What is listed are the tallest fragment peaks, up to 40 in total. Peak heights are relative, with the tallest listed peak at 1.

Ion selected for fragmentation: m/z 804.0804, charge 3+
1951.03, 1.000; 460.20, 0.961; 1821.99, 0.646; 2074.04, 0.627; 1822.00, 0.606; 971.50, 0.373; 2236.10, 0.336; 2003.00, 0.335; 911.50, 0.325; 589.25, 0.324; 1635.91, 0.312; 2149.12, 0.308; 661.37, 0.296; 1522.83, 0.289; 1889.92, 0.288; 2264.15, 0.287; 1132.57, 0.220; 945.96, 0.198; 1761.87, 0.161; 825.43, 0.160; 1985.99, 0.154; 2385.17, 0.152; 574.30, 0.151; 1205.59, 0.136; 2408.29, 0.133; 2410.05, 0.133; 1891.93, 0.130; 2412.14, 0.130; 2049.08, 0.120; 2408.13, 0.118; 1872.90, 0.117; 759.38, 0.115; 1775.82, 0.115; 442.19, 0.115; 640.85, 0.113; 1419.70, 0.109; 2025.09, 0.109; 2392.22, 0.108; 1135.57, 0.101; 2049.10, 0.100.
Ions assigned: 460.20: y4; 589.25: y5; 640.85: b11²⁺; 1522.83: b13; 1635.91: b14; 1821.99: b15; 911.50: b15²⁺; 1951.03: b16; 2149.12: b18; 2264.15: b19; 1132.57: b19²⁺; 442.19: y4-H2O; 1135.57: b10-NH3
Potential peptides:
* FIHILDIEGNKIELWEPTDQ - 90%
Modified residues: none
Calculated monoisotopic mass: 2409.2216 Da
Mass error: -0.9 ppm
Explained intensity: 48%
Bonds covered: 7 of 19
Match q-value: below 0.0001
Observed mass: 2409.219 Da
Looks chimeric with: EGIHAQQKEPMIGVNQELAYFYPELFR [z=4] - 661.37: y5; 971.50: y7; 1205.59: y9; 1419.70: b13; 1889.92: b17; 2003.00: b18; 2074.04: b19

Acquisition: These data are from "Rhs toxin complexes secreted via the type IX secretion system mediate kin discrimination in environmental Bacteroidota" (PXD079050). The sample was obtained from Chryseobacterium nematophagum. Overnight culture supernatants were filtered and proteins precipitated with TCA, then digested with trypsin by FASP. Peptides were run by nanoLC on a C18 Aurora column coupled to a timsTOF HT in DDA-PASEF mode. Proteins were digested with trypsin. Instrument for these spectra: timsTOF HT.